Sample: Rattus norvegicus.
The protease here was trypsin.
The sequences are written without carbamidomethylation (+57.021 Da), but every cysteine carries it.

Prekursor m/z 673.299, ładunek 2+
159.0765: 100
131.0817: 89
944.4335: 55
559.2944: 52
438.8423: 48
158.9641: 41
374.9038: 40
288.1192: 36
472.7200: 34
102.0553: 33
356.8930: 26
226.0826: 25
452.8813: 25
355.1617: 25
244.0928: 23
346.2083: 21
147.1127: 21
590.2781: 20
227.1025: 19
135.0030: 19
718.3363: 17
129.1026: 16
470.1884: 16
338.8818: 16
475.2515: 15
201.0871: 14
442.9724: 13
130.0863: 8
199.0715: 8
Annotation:
  147.1127 y1
  346.2083 y3
  475.2515 y4
  590.2781 y5
  718.3363 y6
  944.4335 y8
  472.7200 y8 2+
  159.0765 b2
  288.1192 b3
  129.1026 y1-H2O
  130.0863 y1-NH3
  131.0817 a2
  201.0871 int AE
  226.0826 int EN-H2O
  227.1025 int PE
  244.0928 int EN
  355.1617 int PEQ
  470.1884 int ENPE
  102.0553 immonium E
Peptide: SAENPEQDEAQK [0.99]
Mods: none
Formula: C53H84N16O25
Cleavages seen: 8 of 11
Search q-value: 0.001
Observed mass: 1344.583 Da
Order not fixed by the main ion series: S1-A2, P5-E6, A10-Q11